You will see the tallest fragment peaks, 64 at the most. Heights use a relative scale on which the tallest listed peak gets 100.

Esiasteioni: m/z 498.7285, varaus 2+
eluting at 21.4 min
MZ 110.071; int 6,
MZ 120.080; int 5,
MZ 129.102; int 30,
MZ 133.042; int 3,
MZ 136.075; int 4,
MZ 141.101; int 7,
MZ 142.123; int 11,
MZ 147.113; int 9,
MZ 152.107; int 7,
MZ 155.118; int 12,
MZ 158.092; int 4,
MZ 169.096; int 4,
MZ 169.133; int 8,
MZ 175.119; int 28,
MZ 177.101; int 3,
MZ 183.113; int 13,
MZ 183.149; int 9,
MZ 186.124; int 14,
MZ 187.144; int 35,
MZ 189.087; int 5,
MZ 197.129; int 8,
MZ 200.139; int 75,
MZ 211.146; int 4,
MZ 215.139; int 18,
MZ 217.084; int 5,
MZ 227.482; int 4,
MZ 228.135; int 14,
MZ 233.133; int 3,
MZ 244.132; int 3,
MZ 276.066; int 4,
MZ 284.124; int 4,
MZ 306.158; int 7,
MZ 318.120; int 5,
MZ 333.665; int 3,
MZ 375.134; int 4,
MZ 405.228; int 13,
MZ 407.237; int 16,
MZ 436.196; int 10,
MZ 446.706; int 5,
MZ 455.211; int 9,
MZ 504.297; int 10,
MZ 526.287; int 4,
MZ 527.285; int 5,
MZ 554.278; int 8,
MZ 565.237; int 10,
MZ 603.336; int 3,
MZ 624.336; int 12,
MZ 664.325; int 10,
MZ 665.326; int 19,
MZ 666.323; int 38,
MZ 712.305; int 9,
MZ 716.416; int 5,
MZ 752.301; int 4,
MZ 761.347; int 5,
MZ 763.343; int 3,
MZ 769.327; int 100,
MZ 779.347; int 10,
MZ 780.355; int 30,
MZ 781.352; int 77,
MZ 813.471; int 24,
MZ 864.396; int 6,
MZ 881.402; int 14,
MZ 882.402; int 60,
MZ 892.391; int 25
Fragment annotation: y1 +R 175.119 | y3 +TC[+57.0215] 436.196 | y4 +E 565.237 | y5 +F 712.305 | y6 +G 769.327 | y7 +I 882.402 | b2 +NI 228.135 | y1-NH3 158.092 | y2-NH3 318.120 | y6-NH3 752.301 | y7-H2O 864.396 | a2 200.139 | immonium F 120.080 | immonium C(cam) 133.042
Sequences that fit:
- NIGFETC[+57.0215]R | 0.99
Elemental formula: C41H65N13O14S
Mass error: -7.0 ppm
Explained intensity: 36%
Taxon: Bos taurus
Residues the ladder does not order: T6-C7

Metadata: Sample from Bos taurus. Experimental condition: strain: Holstein; material: rumen epithelium. Protein digestion was performed with trypsin. Which instrument and fragmentation? Q Exactive HF and HCD.